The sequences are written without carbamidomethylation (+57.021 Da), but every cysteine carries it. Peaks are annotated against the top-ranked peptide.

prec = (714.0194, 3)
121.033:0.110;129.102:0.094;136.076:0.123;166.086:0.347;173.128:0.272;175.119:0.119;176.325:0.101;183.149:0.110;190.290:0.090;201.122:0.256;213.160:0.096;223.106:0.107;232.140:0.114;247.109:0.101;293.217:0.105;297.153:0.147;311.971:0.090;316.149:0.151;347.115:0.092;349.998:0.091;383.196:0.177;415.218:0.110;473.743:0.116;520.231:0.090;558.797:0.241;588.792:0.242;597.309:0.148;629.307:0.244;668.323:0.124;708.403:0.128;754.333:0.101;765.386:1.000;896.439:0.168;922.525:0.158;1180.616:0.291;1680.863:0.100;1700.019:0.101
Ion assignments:
173.128,a2
175.119,y1
201.122,b2
297.153,int(PAQ)
316.149,b3
383.196,y7^2
415.218,b4
765.386,y7
Possible identities:
- TVDVVTTTPAQMMPTASSFR 90%
PTMs: none
Molecular formula: C91H150N24O31S2
Precursor mass error: +1.1 ppm
Explained intensity: 36%
Cleavages seen: 5 of 19
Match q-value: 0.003
Source protein: Uncharacterized protein (C08F8.3, S6FN37)
Residues: 298-317
Precursor neutral mass: 2139.036 Da

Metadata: Sampled organism(s): Caenorhabditis elegans. Sample details: material: embryos; treatment: heat stress (26 °C); extract: GFP-Trap immunoprecipitation. enzyme=trypsin. Fragmentation was carried out by HCD, with Orbitrap Exploris 480 as the instrument.